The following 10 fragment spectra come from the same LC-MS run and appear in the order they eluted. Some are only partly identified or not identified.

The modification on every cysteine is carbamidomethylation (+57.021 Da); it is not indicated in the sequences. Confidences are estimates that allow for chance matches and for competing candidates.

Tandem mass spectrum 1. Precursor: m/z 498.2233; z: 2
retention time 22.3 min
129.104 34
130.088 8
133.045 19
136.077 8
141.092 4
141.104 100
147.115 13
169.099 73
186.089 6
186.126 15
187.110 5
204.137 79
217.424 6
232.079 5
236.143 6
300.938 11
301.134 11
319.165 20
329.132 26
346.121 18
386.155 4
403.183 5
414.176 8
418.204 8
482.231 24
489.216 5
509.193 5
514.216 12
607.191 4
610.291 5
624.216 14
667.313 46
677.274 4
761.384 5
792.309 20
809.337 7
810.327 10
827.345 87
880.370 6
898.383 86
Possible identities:
  PACGQYDGK (0.99)
Fragment matches:
147.12,y1
204.14,y2
319.17,y3
482.23,y4
610.29,y5
667.31,y6
827.35,y7
414.18,y7++
898.38,y8
169.10,b2
329.13,b3
386.16,b4
514.22,b5
677.27,b6
792.31,b7
129.10,y1-H2O
130.09,y1-NH3
186.13,y2-H2O
187.11,y2-NH3
809.34,y7-H2O
810.33,y7-NH3
880.37,y8-H2O
141.10,a2
301.13,a3
489.22,prec-H2O++
186.09,GQ internal
232.08,AC internal
346.12,CGQ internal
133.05,C(cam) immonium
136.08,Y immonium

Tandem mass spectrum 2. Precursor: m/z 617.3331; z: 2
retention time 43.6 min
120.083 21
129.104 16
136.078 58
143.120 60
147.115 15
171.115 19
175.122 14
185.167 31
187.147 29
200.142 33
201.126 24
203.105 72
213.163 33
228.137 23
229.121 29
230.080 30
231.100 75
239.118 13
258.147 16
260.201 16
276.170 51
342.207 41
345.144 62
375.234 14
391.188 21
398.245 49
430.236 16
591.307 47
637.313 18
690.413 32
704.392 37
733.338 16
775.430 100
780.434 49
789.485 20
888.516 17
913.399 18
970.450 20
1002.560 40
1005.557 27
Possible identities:
  TENIAISIDEK at M+1 (0.99)
Fragment matches:
147.12,y1
391.19,y3
591.31,y5
704.39,y6
775.43,y7
888.52,y8
1002.56,y9
231.10,b2
345.14,b3
129.10,y1-H2O
258.15,y2-H2O
203.11,a2

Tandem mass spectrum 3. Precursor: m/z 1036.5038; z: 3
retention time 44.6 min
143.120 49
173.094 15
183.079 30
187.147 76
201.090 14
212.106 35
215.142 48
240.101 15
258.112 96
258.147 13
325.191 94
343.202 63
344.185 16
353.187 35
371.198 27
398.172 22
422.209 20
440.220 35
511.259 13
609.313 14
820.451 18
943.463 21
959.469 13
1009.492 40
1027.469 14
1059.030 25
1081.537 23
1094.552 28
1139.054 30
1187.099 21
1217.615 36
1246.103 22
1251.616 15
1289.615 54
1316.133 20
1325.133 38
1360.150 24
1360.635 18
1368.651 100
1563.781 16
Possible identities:
  EAGISASDVDYINAHGTSTPANDSAETTAIK at M+1 (0.90)
Fragment matches:
820.45,y8
1217.62,y12
609.31,y12++
1563.78,y16
943.46,y19++
1081.54,y21++
1139.05,y22++
1246.10,y24++
1289.62,y25++
1325.13,y26++
1368.65,y27++
201.09,b2
258.11,b3
371.20,b4
1316.13,y26-H2O++
1360.15,y27-NH3++
183.08,b2-H2O
240.10,b3-H2O
353.19,b4-H2O
440.22,b5-H2O
511.26,b6-H2O
173.09,a2
343.20,a4
258.15,GIS internal
398.17,PAND internal

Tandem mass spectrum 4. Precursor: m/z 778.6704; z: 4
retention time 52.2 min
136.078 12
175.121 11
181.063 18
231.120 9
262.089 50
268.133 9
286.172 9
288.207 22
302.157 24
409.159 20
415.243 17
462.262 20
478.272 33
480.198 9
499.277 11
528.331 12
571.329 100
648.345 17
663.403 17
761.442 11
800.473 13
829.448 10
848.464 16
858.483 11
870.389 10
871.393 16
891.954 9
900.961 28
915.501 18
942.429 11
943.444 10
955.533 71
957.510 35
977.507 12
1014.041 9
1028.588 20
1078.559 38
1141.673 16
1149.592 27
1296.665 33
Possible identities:
  FTIHPGIQADGGKVDTYIIEPSTVPGEIR at M+1 (0.90)
Fragment matches:
175.12,y1
288.21,y2
571.33,y5
286.17,y5++
858.48,y8
955.53,y9
478.27,y9++
499.28,b4
900.96,b17++
957.51,b18++
1014.04,b19++
1078.56,b20++
231.12,b2-H2O
891.95,b17-H2O++
136.08,Y immonium

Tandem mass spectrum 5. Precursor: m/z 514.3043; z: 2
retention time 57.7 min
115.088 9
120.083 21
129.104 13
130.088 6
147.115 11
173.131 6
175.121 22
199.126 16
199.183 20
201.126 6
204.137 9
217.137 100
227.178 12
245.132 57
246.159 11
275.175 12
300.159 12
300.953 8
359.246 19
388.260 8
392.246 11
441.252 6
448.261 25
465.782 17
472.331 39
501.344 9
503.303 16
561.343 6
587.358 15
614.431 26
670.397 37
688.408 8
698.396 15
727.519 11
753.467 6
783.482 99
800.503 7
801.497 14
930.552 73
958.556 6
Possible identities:
  PFIT[Dehydrated]DILAR (0.85)
Fragment matches:
175.12,y1
246.16,y2
359.25,y3
472.33,y4
587.36,y5
670.40,y6
783.48,y7
392.25,y7++
930.55,y8
465.78,y8++
245.13,b2
441.25,b4
217.14,a2
199.18,IL-CO internal
227.18,IL internal
120.08,F immonium

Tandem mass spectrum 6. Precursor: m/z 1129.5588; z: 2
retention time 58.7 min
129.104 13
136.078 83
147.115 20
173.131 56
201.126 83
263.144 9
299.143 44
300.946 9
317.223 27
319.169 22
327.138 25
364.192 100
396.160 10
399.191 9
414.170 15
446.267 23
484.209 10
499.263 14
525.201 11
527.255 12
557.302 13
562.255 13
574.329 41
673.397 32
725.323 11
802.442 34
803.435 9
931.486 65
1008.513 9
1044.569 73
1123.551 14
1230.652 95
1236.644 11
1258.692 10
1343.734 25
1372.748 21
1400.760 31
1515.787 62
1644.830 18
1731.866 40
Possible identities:
  TVYYSEN[Deamidated]GLWLEEVQEGIK (0.99)
Fragment matches:
147.12,y1
317.22,y3
446.27,y4
574.33,y5
673.40,y6
802.44,y7
931.49,y8
1044.57,y9
1230.65,y10
1343.73,y11
1400.76,y12
1515.79,y13
1644.83,y14
1731.87,y15
201.13,b2
364.19,b3
527.26,b4
129.10,y1-H2O
557.30,y5-NH3
725.32,b6-H2O
173.13,a2
499.26,a4
263.14,VY internal
299.14,YY-CO internal
327.14,YY internal
396.16,YYS-H2O internal
414.17,YYS internal
136.08,Y immonium

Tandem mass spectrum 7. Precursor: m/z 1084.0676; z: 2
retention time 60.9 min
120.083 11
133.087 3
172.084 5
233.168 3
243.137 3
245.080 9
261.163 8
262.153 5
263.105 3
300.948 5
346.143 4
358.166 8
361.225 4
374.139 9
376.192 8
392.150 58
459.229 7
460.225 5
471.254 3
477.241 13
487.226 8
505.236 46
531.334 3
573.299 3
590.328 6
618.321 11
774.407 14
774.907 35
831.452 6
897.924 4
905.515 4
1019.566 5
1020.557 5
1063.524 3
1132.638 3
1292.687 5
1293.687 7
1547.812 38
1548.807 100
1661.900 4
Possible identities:
  EDFLIPSACLNSTVSGLVSR at M+2 (0.99)
Fragment matches:
262.15,y2
361.23,y3
531.33,y5
905.52,y9
1019.57,y10
1132.64,y11
1292.69,y12
1547.81,y15
774.41,y15++
245.08,b2
392.15,b3
505.24,b4
618.32,b5
374.14,b3-H2O
487.23,b4-H2O
477.24,a4
590.33,a5
233.17,FL-CO internal
261.16,FL internal
263.11,DF internal
376.19,DFL internal
120.08,F immonium
774.91,y15++ 13C
1293.69,y12 13C
1548.81,y15 13C

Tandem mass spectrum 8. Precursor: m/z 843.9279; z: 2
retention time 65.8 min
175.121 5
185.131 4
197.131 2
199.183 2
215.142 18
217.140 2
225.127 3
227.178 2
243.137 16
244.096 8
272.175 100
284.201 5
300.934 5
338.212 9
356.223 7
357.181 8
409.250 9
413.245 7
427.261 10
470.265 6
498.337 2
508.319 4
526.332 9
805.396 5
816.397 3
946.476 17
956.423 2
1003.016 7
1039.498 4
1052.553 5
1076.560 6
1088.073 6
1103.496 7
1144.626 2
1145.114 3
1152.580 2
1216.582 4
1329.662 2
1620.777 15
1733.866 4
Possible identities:
  DGALLIFDEVM[Oxidation]SGFR at M+1 (0.90)
Fragment matches:
175.12,y1
956.42,y8
1103.50,y9
1216.58,y10
1329.66,y11
244.10,b3
357.18,b4
470.27,b5
1039.50,y9-CH4SO
1152.58,y10-CH4SO

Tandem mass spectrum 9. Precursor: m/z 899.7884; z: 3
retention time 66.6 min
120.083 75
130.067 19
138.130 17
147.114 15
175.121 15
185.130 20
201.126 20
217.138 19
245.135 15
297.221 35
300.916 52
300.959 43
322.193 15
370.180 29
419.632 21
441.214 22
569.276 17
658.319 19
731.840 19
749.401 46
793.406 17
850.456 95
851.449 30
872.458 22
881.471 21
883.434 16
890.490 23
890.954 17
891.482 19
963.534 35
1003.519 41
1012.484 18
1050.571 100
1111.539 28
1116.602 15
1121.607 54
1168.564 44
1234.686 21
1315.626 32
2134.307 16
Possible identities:
  IMLAAHMDEVGFM[Oxidation]LASITEQGLFR at M+1 (0.99)
Fragment matches:
175.12,y1
322.19,y2
749.40,y6
850.46,y7
963.53,y8
1050.57,y9
1121.61,y10
1234.69,y11
793.41,y14++
245.14,b2
883.43,b8
1012.48,b9
1111.54,b10
1168.56,b11
1315.63,b12
658.32,b12++
731.84,b13++
217.14,a2
185.13,LA internal
201.13,SI internal
120.08,F immonium

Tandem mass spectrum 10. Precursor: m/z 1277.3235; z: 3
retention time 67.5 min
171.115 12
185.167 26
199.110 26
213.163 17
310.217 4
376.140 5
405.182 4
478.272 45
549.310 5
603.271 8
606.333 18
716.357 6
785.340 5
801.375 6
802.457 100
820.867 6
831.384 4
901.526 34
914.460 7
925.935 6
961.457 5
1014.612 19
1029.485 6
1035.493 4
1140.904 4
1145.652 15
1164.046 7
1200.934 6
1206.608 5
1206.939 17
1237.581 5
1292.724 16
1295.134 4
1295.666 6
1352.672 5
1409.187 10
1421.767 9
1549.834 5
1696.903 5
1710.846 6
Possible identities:
  VLPTPM[Oxidation]MNIIN[Deamidated]GGSHSDAPIAFQEFMIVPVGAPSFK (0.35)
  VLPTPMM[Oxidation]NIIN[Deamidated]GGSHSDAPIAFQEFMIVPVGAPSFK (0.35)
Localization is not certain.
Fragment matches, taking the likeliest candidate:
478.27,y4
549.31,y5
606.33,y6
802.46,y8
901.53,y9
1014.61,y10
1145.65,y11
1292.72,y12
1421.77,y13
1549.83,y14
1696.90,y15
1352.67,y26++
1206.61,y34+++
213.16,b2
310.22,b3
185.17,a2
171.12,PT-CO internal
199.11,PT internal
376.14,PM[Oxidation]M internal
405.18,FQE internal
603.27,PM[Oxidation]MNI internal
716.36,PM[Oxidation]MNII internal
1206.94,y34+++ 13C

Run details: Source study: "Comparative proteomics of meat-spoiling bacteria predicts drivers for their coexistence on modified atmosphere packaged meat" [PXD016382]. The sample: material: bacterial cells; medium: meat simulation medium; time: exponential growth phase. Proteins were subjected to digestion with trypsin. The instrument in this experiment was Q Exactive HF-X; ions were fragmented by HCD.